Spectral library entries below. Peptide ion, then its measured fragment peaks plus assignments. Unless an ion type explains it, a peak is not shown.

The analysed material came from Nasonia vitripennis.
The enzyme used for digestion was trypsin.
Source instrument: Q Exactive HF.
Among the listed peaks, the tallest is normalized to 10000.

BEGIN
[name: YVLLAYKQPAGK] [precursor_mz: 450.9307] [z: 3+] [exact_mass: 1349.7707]
|mass/charge|I|ion|
|:---|:---|:---|
|129.102|3511|y(1)-H2O|
|130.086|621|y(1)-NH3|
|136.076|10000|immonium Y|
|147.113|1147|y(1)|
|204.134|990|y(2)|
|235.144|4922|a(2)|
|263.139|1265|b(2)|
|298.212|528|int(LLA)|
|363.200|602|int(AYK)|
|372.224|2037|y(4)|
|396.224|377|y(7)²⁺|
|431.742|1015|y(8)²⁺|
|483.258|468|y(5)-NH3|
|488.283|1322|y(9)²⁺|
|491.260|388|int(AYKQ)|
|500.284|391|y(5)|
|544.829|1376|y(10)²⁺|
|594.360|394|y(11)²⁺|
|628.377|776|y(6)|
|791.442|1074|y(7)|
|862.472|2091|y(8)|
|975.567|505|y(9)|
END
Probability: 99%